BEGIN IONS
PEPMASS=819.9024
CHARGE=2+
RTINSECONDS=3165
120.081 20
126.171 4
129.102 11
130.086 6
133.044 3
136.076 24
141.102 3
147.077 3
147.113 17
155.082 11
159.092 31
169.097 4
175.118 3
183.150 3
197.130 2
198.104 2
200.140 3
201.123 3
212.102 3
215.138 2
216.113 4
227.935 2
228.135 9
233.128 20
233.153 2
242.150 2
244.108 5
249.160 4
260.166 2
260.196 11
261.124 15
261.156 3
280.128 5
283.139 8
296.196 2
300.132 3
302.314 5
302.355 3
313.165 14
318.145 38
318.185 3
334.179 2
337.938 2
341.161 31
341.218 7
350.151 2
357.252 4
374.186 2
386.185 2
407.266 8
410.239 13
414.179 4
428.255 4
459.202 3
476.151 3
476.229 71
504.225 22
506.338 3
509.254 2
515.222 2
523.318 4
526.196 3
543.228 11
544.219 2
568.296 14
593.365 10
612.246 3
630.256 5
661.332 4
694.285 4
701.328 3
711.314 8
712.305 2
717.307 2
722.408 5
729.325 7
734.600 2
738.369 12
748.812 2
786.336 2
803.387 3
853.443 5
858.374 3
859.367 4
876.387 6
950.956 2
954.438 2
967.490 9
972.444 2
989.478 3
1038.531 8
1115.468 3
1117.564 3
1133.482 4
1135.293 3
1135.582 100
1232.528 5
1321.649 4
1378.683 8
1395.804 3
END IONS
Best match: YPGWPANMESVFLK
Confidence in the match: 99%
Modified residues: none
Theoretical neutral mass: 1637.7912 Da
Mass error: -0.6 ppm
Backbone bonds with an ion: 13 of 13
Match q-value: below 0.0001
Source protein: Aminoacyl-histidine dipeptidase (QR46_3113, A0A132NS03)
Residues: 415-428
Taxon: Giardia duodenalis
Measured neutral mass: 1637.790 Da
Residues the ladder does not order: none
Fragment ions: 120.081 is imm F, 129.102 is y1-H2O, 130.086 is y1-NH3, 136.076 is imm Y, 141.102 is int PA-CO, 147.113 is y1, 155.082 is int PG, 159.092 is imm W, 169.097 is int PA, 216.113 is int GW-CO, 233.128 is a2, 244.108 is int GW, 260.196 is y2, 261.124 is b2, 283.139 is int PAN, 300.132 is b3-H2O, 318.145 is b3, 334.179 is int SVF, 341.161 is int PGW, 407.266 is y3, 414.179 is int PANM, 476.229 is a4, 504.225 is b4, 506.338 is y4, 509.254 is int PGWPA, 568.296 is y10^2, 593.365 is y5, 630.256 is int PANMES, 661.332 is y11^2, 722.408 is y6, 738.369 is y13^2, 853.443 is y7, 967.490 is y8, 1038.531 is y9, 1115.468 is b10-H2O, 1117.564 is y10-H2O, 1133.482 is b10, 1135.582 is y10, 1232.528 is b11, 1321.649 is y11, 1378.683 is y12

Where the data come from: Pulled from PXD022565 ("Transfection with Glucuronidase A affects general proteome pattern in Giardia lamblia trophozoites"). Sampled organism(s): Giardia duodenalis assemblage B. Protease for the digest: trypsin. Fragment spectra were generated by HCD and measured on Q Exactive HF.